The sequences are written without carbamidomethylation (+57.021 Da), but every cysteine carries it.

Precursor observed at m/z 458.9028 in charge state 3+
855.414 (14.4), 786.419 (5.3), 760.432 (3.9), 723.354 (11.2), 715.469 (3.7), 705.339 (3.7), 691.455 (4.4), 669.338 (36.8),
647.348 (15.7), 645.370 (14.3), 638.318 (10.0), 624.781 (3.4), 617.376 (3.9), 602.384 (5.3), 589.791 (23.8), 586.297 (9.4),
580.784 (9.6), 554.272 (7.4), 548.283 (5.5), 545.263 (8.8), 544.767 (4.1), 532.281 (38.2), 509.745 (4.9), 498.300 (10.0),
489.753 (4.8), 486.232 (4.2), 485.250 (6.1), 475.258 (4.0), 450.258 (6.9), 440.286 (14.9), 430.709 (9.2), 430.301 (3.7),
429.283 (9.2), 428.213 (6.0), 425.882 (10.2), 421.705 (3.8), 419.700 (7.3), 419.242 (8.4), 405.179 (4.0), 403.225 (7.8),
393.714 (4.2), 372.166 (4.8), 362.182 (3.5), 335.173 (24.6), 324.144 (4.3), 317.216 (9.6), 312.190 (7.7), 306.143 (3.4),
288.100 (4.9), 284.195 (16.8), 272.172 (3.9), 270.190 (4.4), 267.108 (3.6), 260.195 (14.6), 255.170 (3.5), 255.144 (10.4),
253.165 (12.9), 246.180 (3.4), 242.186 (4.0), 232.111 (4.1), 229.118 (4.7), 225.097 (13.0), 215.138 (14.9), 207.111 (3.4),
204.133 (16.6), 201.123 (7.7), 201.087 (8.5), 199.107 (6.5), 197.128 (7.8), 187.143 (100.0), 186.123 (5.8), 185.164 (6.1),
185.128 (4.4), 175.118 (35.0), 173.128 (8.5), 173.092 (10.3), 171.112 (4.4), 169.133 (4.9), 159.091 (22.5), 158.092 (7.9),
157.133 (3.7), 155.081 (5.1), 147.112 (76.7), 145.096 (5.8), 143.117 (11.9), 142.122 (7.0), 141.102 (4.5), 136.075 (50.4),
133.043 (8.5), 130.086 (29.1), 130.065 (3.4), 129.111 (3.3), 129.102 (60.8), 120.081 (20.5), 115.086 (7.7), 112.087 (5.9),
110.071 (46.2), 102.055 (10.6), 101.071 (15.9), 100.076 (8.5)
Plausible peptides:
1. TIAAYWHGTQAR, 99%
Modified residues: none
Calculated mass: 1373.6840 Da
Error: +1.8 ppm
Explained intensity: 39%
Cleavages seen: 8 of 11
Peptide ends: one end was not made by the enzyme
Interpreted peaks:
- 175.118: y1
- 475.258: y4
- 532.281: y5
- 669.338: y6
- 335.173: y6++
- 855.414: y7
- 428.213: y7++
- 509.745: y8++
- 545.263: y9++
- 580.784: y10++
- 215.138: b2
- 158.092: y1-NH3
- 419.700: y7-NH3++
- 197.128: b2-H2O
- 187.143: a2
- 306.143: internal-AAY
- 101.071: immonium Q
- 110.071: immonium H
- 112.087: immonium R-NH3
- 129.111: immonium R
- 136.075: immonium Y
- 159.091: immonium W

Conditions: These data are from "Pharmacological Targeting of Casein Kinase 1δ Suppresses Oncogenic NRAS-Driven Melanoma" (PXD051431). The sample was taken from Homo sapiens. Conditions of this sample: material: cells; treatment: bait: FLAG-S-USP46; extract: tandem affinity purification (anti-FLAG then S-protein). Proteins were digested with trypsin. Spectra were acquired by HCD fragmentation; the instrument was Q Exactive.